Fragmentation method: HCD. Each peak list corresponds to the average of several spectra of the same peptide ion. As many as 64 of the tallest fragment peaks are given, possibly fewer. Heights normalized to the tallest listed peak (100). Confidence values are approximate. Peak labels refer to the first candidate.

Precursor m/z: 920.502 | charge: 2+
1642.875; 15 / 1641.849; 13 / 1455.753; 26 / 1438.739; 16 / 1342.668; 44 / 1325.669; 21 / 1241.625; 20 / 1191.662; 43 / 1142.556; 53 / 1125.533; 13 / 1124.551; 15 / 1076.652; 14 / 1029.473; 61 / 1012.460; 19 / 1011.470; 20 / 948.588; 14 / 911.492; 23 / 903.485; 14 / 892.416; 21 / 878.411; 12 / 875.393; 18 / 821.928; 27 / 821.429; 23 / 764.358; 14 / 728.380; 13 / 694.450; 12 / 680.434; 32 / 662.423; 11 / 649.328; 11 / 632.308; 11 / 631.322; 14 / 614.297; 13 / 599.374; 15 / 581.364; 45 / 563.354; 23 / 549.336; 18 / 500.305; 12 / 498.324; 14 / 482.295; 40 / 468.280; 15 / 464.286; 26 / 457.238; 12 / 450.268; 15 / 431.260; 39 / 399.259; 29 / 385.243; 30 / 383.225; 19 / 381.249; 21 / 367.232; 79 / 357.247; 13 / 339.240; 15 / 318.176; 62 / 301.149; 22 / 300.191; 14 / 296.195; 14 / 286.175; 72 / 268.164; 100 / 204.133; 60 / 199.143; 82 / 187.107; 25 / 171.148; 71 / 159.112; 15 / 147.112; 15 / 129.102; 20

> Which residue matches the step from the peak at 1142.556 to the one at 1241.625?
It works out to 99.069, which fits valine (V) (residue mass 99.068).

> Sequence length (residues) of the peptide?
Its length is 16 residues.

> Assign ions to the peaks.
y1 +K 147.112
y2 +G 204.133
y3 +N 318.176
y4 +L 431.260
y8 1029.473
y9 +L 1142.556
y10 +V 1241.625
y11 +T 1342.668
y12 +L 1455.753
y12²⁺ 728.380
y14 +SV 1641.849
y14²⁺ 821.429
b2 +VV 199.143
b3 +S 286.175
b4 +V 385.243
b5 +L 498.324
b6 +T 599.374
y1-H2O 129.102
y2-NH3 187.107
y3-NH3 301.149
y9-H2O 1124.551
y9-NH3 1125.533
y12-NH3 1438.739
b3-H2O 268.164
b4-H2O 367.232
b6-H2O 581.364
b7-H2O 680.434
a2 171.148
a4 357.247
parent-H2O²⁺ 911.492
int SVL 300.191
int VSVL 399.259
y14²⁺ M+1 821.928
y14 M+1 1642.875

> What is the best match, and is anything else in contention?
VVSVLTVLH[+15.9949]QDW[+15.9949]LNGK
Estimated confidence: very strong, 99%
Other possibilities: n/a